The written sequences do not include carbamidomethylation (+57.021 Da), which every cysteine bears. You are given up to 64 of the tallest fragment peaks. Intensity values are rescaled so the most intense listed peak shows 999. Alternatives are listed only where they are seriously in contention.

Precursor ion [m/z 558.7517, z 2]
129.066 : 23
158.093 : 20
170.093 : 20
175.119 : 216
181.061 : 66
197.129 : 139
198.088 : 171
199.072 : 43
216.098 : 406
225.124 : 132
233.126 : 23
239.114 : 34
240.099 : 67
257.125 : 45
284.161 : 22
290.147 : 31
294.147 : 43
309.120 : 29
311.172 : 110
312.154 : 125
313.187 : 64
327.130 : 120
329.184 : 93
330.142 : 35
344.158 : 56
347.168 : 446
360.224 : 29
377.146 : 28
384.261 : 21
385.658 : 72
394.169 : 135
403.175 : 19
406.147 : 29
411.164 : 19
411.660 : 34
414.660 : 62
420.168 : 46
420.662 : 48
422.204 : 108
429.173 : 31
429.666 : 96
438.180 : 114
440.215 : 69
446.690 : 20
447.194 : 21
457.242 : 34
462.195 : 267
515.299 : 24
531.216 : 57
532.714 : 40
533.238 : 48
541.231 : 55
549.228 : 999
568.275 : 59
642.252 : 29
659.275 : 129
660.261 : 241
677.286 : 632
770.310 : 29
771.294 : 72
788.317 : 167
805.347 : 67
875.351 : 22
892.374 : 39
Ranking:
1) [-17.0265]-QLSQQSDGDR - 0.99
Monoisotopic mass: 1115.4843 Da; Error: +4.0 ppm; Backbone bonds with an ion: 8 of 9; Protein match: Exocyst complex component 8 (EXOC8, Q8IYI6); Location: 30-39; Measured neutral mass: 1115.489 Da; Stretches of unproven order: Q1-L2
Peak annotations:
158.093: y1-NH3
175.119: y1
197.129: a2
198.088: internal-SQ-H2O
216.098: internal-SQ
225.124: b2
257.125: internal-QQ
284.161: a3
290.147: y2
294.147: b3-H2O
311.172: internal-LSQ-H2O
312.154: b3
329.184: internal-LSQ
330.142: y3-NH3
344.158: internal-SQQ
347.168: y3
394.169: y7-H2O(2+)
403.175: y7(2+)
422.204: b4-H2O
438.180: y8-NH3(2+)
440.215: b4
446.690: y8(2+)
447.194: y8(2+) 13C
457.242: internal-LSQQ
462.195: y4
531.216: y5-H2O
549.228: y5
568.275: b5
659.275: y6-H2O
660.261: y6-NH3
677.286: y6
788.317: y7-NH3
805.347: y7
875.351: y8-NH3
892.374: y8

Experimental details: Sample origin: Homo sapiens. Digestion was done with trypsin. Tandem mass spectra were obtained by HCD.